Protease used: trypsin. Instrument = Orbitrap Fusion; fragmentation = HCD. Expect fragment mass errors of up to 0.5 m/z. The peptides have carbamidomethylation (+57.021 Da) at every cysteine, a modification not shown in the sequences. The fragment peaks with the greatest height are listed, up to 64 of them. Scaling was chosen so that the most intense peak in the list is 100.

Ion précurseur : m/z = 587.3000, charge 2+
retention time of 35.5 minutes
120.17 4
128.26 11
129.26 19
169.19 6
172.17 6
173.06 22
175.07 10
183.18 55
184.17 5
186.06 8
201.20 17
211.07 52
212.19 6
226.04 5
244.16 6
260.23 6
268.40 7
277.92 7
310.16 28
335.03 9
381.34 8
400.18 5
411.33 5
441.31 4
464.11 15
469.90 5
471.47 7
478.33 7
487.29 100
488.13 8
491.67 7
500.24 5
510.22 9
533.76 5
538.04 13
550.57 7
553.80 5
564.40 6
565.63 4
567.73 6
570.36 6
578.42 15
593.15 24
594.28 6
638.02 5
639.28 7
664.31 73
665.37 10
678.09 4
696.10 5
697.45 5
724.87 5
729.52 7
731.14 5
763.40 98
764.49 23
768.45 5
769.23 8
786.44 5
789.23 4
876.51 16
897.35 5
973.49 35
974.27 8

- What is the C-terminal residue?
  Arginine, symbol R.

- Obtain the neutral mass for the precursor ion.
  1172.585 Da, where the mass equals 2 times (m/z − 1.00728).

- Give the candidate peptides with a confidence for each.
  VTPLVAEECR
Probability correct: 99%

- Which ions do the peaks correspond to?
  y1 +R at 175.07 | y2 +C at 335.03 | y3 +E at 464.11 | y4 +E at 593.15 | y5 +A at 664.31 | y6 +V at 763.40 | y7 +L at 876.51 | y8 +P at 973.49 | y8(2+) at 487.29 | y9(2+) +T at 538.04 | b2 +VT at 201.20 | b4 +PL at 411.33 | b5 +V at 510.22 | b2-H2O at 183.18 | a2 at 173.06 | p-H2O(2+) at 578.42 | y4 iso1 at 594.28 | y5 iso1 at 665.37 | y6 iso1 at 764.49

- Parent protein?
  Probable acid stress chaperone HdeA (hdeA, A0AAX3WDN8), residues 91 to 100.

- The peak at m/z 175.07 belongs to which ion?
  That's y1 at m/z 175.07, in other words the last residue (R), charge 1+.

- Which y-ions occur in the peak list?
  y1, y2, y3, y4, y5, y6, y7, y8 and y9.